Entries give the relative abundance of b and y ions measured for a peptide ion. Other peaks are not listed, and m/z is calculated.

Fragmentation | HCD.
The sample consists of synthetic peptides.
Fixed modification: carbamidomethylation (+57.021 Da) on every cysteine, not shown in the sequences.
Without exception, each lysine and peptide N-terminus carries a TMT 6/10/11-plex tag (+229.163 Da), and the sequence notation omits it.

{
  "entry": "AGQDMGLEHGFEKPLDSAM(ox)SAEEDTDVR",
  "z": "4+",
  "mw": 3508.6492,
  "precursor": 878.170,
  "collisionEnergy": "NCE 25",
  "msms": [
  {"moz": 274.1874, "rel_int": 1000, "ann": "y2+"},
  {"moz": 584.7845, "rel_int": 500, "ann": "b9++"},
  {"moz": 601.3143, "rel_int": 500, "ann": "b4+"},
  {"moz": 613.2953, "rel_int": 250, "ann": "b10++"},
  {"moz": 620.3223, "rel_int": 250, "ann": "b13+++"},
  {"moz": 728.7101, "rel_int": 500, "ann": "b16+++"},
  {"moz": 827.0585, "rel_int": 250, "ann": "y20+++"},
  {"moz": 830.4117, "rel_int": 250, "ann": "b19+++"},
  {"moz": 970.4547, "rel_int": 250, "ann": "y24+++"},
  {"moz": 1031.5029, "rel_int": 500, "ann": "b8+"},
  {"moz": 1079.4969, "rel_int": 500, "ann": "b26+++"},
  {"moz": 1171.5546, "rel_int": 500, "ann": "y19++"}
]
}

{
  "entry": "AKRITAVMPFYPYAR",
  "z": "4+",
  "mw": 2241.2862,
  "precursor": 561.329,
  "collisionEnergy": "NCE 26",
  "msms": [
  {"moz": 175.1190, "rel_int": 30, "ann": "y1+"},
  {"moz": 246.1561, "rel_int": 10, "ann": "y2+"},
  {"moz": 253.6397, "rel_int": 310, "ann": "y4++"},
  {"moz": 335.1714, "rel_int": 100, "ann": "y5++"},
  {"moz": 367.2499, "rel_int": 10, "ann": "b6+++"},
  {"moz": 400.2727, "rel_int": 80, "ann": "b7+++"},
  {"moz": 409.2194, "rel_int": 60, "ann": "y3+"},
  {"moz": 443.9529, "rel_int": 710, "ann": "b8+++"},
  {"moz": 457.2320, "rel_int": 220, "ann": "y7++"},
  {"moz": 476.3038, "rel_int": 380, "ann": "b9+++"},
  {"moz": 506.2722, "rel_int": 1000, "ann": "y4+"},
  {"moz": 522.7522, "rel_int": 20, "ann": "y8++"},
  {"moz": 525.3266, "rel_int": 440, "ann": "b10+++"},
  {"moz": 550.3712, "rel_int": 20, "ann": "b6++"},
  {"moz": 579.6810, "rel_int": 250, "ann": "b11+++"},
  {"moz": 599.9055, "rel_int": 200, "ann": "b7++"},
  {"moz": 665.4257, "rel_int": 560, "ann": "b8++"},
  {"moz": 669.3355, "rel_int": 220, "ann": "y5+"},
  {"moz": 713.9521, "rel_int": 20, "ann": "b9++"},
  {"moz": 787.4863, "rel_int": 490, "ann": "b10++"},
  {"moz": 816.4039, "rel_int": 70, "ann": "y6+"},
  {"moz": 869.0179, "rel_int": 90, "ann": "b11++"},
  {"moz": 913.4567, "rel_int": 110, "ann": "y7+"}
]
}

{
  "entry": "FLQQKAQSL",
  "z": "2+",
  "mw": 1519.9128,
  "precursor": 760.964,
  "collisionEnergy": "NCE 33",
  "msms": [
  {"moz": 377.2386, "rel_int": 625, "ann": "b1+"},
  {"moz": 490.3227, "rel_int": 375, "ann": "b2+"},
  {"moz": 552.3525, "rel_int": 500, "ann": "b5++"},
  {"moz": 587.8711, "rel_int": 500, "ann": "b6++"},
  {"moz": 618.3813, "rel_int": 250, "ann": "b3+"},
  {"moz": 651.9003, "rel_int": 1000, "ann": "b7++"},
  {"moz": 695.4164, "rel_int": 500, "ann": "b8++"},
  {"moz": 746.4398, "rel_int": 125, "ann": "b4+"},
  {"moz": 775.4875, "rel_int": 250, "ann": "y5+"},
  {"moz": 903.5461, "rel_int": 125, "ann": "y6+"},
  {"moz": 1031.6046, "rel_int": 125, "ann": "y7+"},
  {"moz": 1144.6887, "rel_int": 250, "ann": "y8+"}
]
}

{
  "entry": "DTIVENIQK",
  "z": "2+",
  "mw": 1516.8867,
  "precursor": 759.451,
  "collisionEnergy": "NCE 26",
  "msms": [
  {"moz": 345.1971, "rel_int": 580, "ann": "b1+"},
  {"moz": 376.2757, "rel_int": 760, "ann": "y1+"},
  {"moz": 446.2448, "rel_int": 330, "ann": "b2+"},
  {"moz": 504.3343, "rel_int": 680, "ann": "y2+"},
  {"moz": 559.3289, "rel_int": 860, "ann": "b3+"},
  {"moz": 658.3973, "rel_int": 640, "ann": "b4+"},
  {"moz": 731.4613, "rel_int": 620, "ann": "y4+"},
  {"moz": 787.4399, "rel_int": 740, "ann": "b5+"},
  {"moz": 860.5039, "rel_int": 670, "ann": "y5+"},
  {"moz": 901.4828, "rel_int": 210, "ann": "b6+"},
  {"moz": 959.5723, "rel_int": 1000, "ann": "y6+"},
  {"moz": 1014.5669, "rel_int": 700, "ann": "b7+"},
  {"moz": 1072.6564, "rel_int": 180, "ann": "y7+"},
  {"moz": 1142.6255, "rel_int": 400, "ann": "b8+"},
  {"moz": 1173.7041, "rel_int": 190, "ann": "y8+"}
]
}

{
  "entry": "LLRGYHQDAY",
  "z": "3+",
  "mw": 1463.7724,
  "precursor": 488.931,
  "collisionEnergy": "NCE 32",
  "msms": [
  {"moz": 182.0812, "rel_int": 364, "ann": "y1+"},
  {"moz": 253.1183, "rel_int": 71, "ann": "y2+"},
  {"moz": 306.7234, "rel_int": 20, "ann": "b3++"},
  {"moz": 335.2341, "rel_int": 30, "ann": "b4++"},
  {"moz": 343.2543, "rel_int": 40, "ann": "b1+"},
  {"moz": 416.7657, "rel_int": 111, "ann": "b5++"},
  {"moz": 456.3383, "rel_int": 20, "ann": "b2+"},
  {"moz": 485.2952, "rel_int": 798, "ann": "b6++"},
  {"moz": 549.3245, "rel_int": 141, "ann": "b7++"},
  {"moz": 606.8380, "rel_int": 1000, "ann": "b8++"},
  {"moz": 642.3565, "rel_int": 162, "ann": "b9++"},
  {"moz": 832.5242, "rel_int": 61, "ann": "b5+"},
  {"moz": 969.5831, "rel_int": 30, "ann": "b6+"}
]
}

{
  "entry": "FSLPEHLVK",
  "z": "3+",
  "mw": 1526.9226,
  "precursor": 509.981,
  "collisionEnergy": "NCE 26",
  "msms": [
  {"moz": 363.2472, "rel_int": 290, "ann": "y4++"},
  {"moz": 376.2757, "rel_int": 240, "ann": "y1+"},
  {"moz": 464.2707, "rel_int": 20, "ann": "b2+"},
  {"moz": 470.7581, "rel_int": 1000, "ann": "b6++"},
  {"moz": 475.3441, "rel_int": 740, "ann": "y2+"},
  {"moz": 476.2949, "rel_int": 30, "ann": "y6++"},
  {"moz": 527.3002, "rel_int": 450, "ann": "b7++"},
  {"moz": 576.3529, "rel_int": 20, "ann": "y8++"},
  {"moz": 576.8344, "rel_int": 110, "ann": "b8++"},
  {"moz": 577.3547, "rel_int": 210, "ann": "b3+"},
  {"moz": 588.4282, "rel_int": 440, "ann": "y3+"},
  {"moz": 725.4871, "rel_int": 40, "ann": "y4+"},
  {"moz": 803.4501, "rel_int": 450, "ann": "b5+"},
  {"moz": 854.5297, "rel_int": 20, "ann": "y5+"},
  {"moz": 940.5090, "rel_int": 30, "ann": "b6+"}
]
}

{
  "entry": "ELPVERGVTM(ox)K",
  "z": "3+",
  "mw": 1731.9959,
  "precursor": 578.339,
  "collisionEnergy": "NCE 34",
  "msms": [
  {"moz": 312.6830, "rel_int": 229, "ann": "y3++"},
  {"moz": 359.2128, "rel_int": 787, "ann": "b1+"},
  {"moz": 376.2757, "rel_int": 492, "ann": "y1+"},
  {"moz": 468.7785, "rel_int": 312, "ann": "y6++"},
  {"moz": 472.2969, "rel_int": 1000, "ann": "b2+"},
  {"moz": 477.2845, "rel_int": 721, "ann": "b6++"},
  {"moz": 505.7953, "rel_int": 115, "ann": "b7++"},
  {"moz": 523.3112, "rel_int": 164, "ann": "y2+"},
  {"moz": 555.3295, "rel_int": 98, "ann": "b8++"},
  {"moz": 569.3496, "rel_int": 98, "ann": "b3+"},
  {"moz": 605.8533, "rel_int": 115, "ann": "b9++"},
  {"moz": 624.3588, "rel_int": 344, "ann": "y3+"},
  {"moz": 631.3604, "rel_int": 475, "ann": "y9++"},
  {"moz": 668.4180, "rel_int": 492, "ann": "b4+"},
  {"moz": 687.9025, "rel_int": 361, "ann": "y10++"},
  {"moz": 780.4487, "rel_int": 229, "ann": "y5+"},
  {"moz": 797.4606, "rel_int": 410, "ann": "b5+"}
]
}

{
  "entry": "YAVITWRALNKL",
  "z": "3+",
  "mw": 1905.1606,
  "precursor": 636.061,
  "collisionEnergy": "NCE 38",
  "msms": [
  {"moz": 393.2336, "rel_int": 500, "ann": "b1+"},
  {"moz": 464.2707, "rel_int": 500, "ann": "b2+"},
  {"moz": 489.3598, "rel_int": 250, "ann": "y2+"},
  {"moz": 560.3292, "rel_int": 500, "ann": "b7++"},
  {"moz": 563.3391, "rel_int": 1000, "ann": "b3+"},
  {"moz": 603.4027, "rel_int": 750, "ann": "y3+"},
  {"moz": 676.4232, "rel_int": 750, "ann": "b4+"},
  {"moz": 716.4868, "rel_int": 250, "ann": "y4+"},
  {"moz": 757.4744, "rel_int": 1000, "ann": "y11++"},
  {"moz": 777.4708, "rel_int": 750, "ann": "b5+"},
  {"moz": 787.5239, "rel_int": 750, "ann": "y5+"}
]
}

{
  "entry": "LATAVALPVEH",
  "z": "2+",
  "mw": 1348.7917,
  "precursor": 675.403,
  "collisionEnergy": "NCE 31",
  "msms": [
  {"moz": 156.0768, "rel_int": 1000, "ann": "y1+"},
  {"moz": 285.1194, "rel_int": 420, "ann": "y2+"},
  {"moz": 343.2543, "rel_int": 50, "ann": "b1+"},
  {"moz": 384.1878, "rel_int": 30, "ann": "y3+"},
  {"moz": 414.2914, "rel_int": 60, "ann": "b2+"},
  {"moz": 481.2405, "rel_int": 520, "ann": "y4+"},
  {"moz": 515.3391, "rel_int": 40, "ann": "b3+"},
  {"moz": 586.3762, "rel_int": 100, "ann": "b4+"},
  {"moz": 594.3246, "rel_int": 30, "ann": "y5+"},
  {"moz": 665.3617, "rel_int": 20, "ann": "y6+"},
  {"moz": 685.4446, "rel_int": 160, "ann": "b5+"},
  {"moz": 756.4817, "rel_int": 370, "ann": "b6+"},
  {"moz": 869.5658, "rel_int": 420, "ann": "b7+"},
  {"moz": 1065.6869, "rel_int": 50, "ann": "b9+"},
  {"moz": 1194.7295, "rel_int": 50, "ann": "b10+"}
]
}

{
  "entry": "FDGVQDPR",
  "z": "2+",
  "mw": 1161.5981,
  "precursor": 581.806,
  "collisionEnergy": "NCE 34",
  "msms": [
  {"moz": 175.1190, "rel_int": 70, "ann": "y1+"},
  {"moz": 272.1717, "rel_int": 1000, "ann": "y2+"},
  {"moz": 377.2386, "rel_int": 30, "ann": "b1+"},
  {"moz": 492.2656, "rel_int": 80, "ann": "b2+"},
  {"moz": 549.2870, "rel_int": 20, "ann": "b3+"},
  {"moz": 648.3555, "rel_int": 40, "ann": "b4+"},
  {"moz": 671.3471, "rel_int": 10, "ann": "y6+"},
  {"moz": 776.4140, "rel_int": 30, "ann": "b5+"},
  {"moz": 891.4410, "rel_int": 540, "ann": "b6+"}
]
}